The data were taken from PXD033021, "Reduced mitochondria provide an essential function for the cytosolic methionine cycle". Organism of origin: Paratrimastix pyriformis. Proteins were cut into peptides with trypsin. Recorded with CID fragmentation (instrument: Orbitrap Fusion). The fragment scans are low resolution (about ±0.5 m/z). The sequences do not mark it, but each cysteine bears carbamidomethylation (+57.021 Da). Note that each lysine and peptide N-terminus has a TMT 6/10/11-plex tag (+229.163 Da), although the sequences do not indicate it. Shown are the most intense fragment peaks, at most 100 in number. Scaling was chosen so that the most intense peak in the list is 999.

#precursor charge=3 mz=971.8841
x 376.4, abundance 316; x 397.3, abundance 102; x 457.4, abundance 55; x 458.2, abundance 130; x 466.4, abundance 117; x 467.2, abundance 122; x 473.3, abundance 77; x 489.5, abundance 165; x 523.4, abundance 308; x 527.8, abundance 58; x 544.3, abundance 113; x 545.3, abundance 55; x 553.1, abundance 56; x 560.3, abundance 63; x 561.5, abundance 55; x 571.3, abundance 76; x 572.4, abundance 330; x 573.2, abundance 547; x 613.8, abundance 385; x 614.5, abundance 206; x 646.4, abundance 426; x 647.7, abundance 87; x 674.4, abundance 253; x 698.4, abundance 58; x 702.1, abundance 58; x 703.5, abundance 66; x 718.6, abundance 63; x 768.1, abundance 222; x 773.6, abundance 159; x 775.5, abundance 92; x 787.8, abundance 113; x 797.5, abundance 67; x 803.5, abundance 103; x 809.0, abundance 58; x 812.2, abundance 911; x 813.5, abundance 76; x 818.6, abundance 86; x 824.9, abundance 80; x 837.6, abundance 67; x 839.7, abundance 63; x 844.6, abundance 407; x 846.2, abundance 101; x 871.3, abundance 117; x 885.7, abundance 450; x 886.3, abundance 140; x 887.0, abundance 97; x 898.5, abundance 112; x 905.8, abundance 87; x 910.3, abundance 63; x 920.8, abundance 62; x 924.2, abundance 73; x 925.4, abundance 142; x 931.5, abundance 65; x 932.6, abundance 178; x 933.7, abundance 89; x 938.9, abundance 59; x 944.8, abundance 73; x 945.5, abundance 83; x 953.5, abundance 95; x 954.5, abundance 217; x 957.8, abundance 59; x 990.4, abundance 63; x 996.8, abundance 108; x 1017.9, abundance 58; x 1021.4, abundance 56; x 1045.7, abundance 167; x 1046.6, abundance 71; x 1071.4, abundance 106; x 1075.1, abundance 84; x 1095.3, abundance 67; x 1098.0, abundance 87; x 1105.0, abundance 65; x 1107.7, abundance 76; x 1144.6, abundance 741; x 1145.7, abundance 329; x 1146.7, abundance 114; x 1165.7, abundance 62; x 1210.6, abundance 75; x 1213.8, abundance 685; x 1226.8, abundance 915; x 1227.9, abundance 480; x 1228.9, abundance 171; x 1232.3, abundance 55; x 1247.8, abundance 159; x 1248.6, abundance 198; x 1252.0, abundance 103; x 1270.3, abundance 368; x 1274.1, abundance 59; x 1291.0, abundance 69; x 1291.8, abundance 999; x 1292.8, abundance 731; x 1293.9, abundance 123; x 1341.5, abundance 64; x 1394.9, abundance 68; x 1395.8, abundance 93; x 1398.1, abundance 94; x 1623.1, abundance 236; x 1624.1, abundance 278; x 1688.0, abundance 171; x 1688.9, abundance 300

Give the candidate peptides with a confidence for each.
GNTSITELVFPEGLPQDLVNAIK (secure, 99%)

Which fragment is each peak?
376.4 is y1 | 489.5 is y2 | 773.6 is y5 | 1226.8 is y9 | 1623.1 is y13 | 812.2 is y13^2+ | 885.7 is y14^2+ | 803.5 is b6 | 932.6 is b7 | 1045.7 is b8 | 523.4 is b8^2+ | 1144.6 is b9 | 1291.8 is b10 | 646.4 is b10^2+ | 1688.0 is b14 | 844.6 is b14^2+ | 1071.4 is b18^2+ | 571.3 is b4-H2O | 572.4 is b4-NH3 | 933.7 is b7 isotope | 1046.6 is b8 isotope | 1145.7 is b9 isotope | 1227.9 is y9 isotope | 1292.8 is b10 isotope | 1624.1 is y13 isotope

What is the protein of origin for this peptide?
Uncharacterized protein (PAPYR_2277, A0ABQ8UQ15), residues 350 to 372.

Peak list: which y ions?
y1, y2, y5, y9, y13 and y14.

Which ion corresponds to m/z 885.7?
The ion observed at m/z 885.7 is y14^2+. It represents the last 14 residues (FPEGLPQDLVNAIK), charge 2+.

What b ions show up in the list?
b6, b7, b8, b9, b10, b14 and b18.